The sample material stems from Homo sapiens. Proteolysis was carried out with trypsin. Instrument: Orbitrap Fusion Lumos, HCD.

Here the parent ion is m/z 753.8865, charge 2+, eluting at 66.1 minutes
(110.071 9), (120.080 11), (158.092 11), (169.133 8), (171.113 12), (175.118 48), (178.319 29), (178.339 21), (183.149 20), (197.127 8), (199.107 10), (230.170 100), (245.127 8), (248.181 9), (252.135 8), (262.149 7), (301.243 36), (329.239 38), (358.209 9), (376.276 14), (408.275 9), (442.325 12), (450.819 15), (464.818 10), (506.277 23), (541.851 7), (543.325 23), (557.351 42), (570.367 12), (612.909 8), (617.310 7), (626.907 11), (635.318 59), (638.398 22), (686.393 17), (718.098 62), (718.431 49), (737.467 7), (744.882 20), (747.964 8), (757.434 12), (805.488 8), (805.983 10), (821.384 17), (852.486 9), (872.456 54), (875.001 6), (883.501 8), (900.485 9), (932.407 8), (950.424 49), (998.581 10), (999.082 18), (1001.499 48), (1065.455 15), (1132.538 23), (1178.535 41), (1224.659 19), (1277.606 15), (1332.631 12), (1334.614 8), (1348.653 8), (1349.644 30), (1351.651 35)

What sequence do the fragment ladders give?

The precursor has m/z 753.8865 and charge 2+, which gives a neutral mass of 1505.758 Da.

Reading the y ions from the C-terminus, with water plus a proton (19.018) as the start:
y1 175.118: +156.100 = R
y2 262.149: +87.031 = S
y4 506.277: +244.128 = maybe F + P, or L/I + M; order not shown
y5 635.318: +129.041 = E
y? 821.384: +186.066 = maybe W, or A + D, or E + G; order not shown
y? 950.424: +129.040 = E
y? 1065.455: +115.031 = D
y? 1178.535: +113.080 = L/I
Remaining mass between the last y ion and MH+: 328.23 = V with the terminal +229.16

b series | from N-terminus | start H+ (1.007):
b1 329.239: +328.232 = V with the terminal +229.16
b2 442.325: +113.086 = L/I
b3 557.351: +115.026 = D
b4 686.393: +129.042 = E
b5 757.434: +71.041 = A
b6 872.456: +115.022 = D
b7 1001.499: +129.043 = E
b8 1132.538: +131.039 = M
MH+ - H2O - last b ion: 356.22 = a gap that this step does not resolve

From b 1132.538, y 262.149 and the neutral mass: 113.09 = L/I

We match the spectrum to (tmt)-VLDEADEMLSR, calculated mass 1505.760 Da. Caveat: nothing in these steps tells L from I.

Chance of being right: 99%
Assignments: [(158.092, "y1-17"), (175.118, "y1"), (230.170, "cleaved tag"), (245.127, "y2-17"), (262.149, "y2"), (301.243, "a1"), (329.239, "b1"), (358.209, "y3-17"), (442.325, "b2"), (506.277, "y4"), (557.351, "b3"), (617.310, "y5-18"), (635.318, "y5"), (686.393, "b4"), (744.882, "parent-18^2+"), (757.434, "b5"), (821.384, "y7"), (872.456, "b6"), (932.407, "y8-18"), (950.424, "y8"), (1001.499, "b7"), (1065.455, "y9"), (1132.538, "b8"), (1178.535, "y10")]